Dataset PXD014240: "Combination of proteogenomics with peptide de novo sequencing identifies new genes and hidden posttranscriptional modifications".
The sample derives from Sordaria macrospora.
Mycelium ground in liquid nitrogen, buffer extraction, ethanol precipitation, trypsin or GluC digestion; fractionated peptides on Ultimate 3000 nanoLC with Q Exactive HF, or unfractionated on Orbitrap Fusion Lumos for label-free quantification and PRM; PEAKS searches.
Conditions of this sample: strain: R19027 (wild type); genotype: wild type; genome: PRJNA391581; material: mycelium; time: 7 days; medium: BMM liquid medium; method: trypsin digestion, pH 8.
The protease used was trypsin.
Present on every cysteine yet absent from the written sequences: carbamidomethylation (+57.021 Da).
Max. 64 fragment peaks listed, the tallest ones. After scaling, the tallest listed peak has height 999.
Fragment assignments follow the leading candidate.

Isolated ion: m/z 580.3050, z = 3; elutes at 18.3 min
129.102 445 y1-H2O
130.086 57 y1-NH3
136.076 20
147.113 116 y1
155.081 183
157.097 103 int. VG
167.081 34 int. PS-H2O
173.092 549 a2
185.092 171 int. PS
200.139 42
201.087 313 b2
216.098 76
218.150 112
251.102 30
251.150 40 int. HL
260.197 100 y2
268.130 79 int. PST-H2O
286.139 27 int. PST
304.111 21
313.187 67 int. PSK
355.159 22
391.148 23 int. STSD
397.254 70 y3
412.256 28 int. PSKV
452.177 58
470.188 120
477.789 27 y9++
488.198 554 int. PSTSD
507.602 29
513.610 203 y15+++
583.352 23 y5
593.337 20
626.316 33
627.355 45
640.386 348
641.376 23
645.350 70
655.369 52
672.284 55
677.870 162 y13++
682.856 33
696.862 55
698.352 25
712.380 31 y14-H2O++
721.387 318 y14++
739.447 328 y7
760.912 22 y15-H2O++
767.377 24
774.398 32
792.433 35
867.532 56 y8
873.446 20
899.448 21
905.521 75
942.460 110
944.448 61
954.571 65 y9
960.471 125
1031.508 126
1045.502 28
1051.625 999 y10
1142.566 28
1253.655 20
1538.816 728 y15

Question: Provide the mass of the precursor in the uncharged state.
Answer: 1737.893 Da, from (m/z − 1.00728) × 3.

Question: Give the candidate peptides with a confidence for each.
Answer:
1. AEPSTSDPSKVGSVHLK: 0.99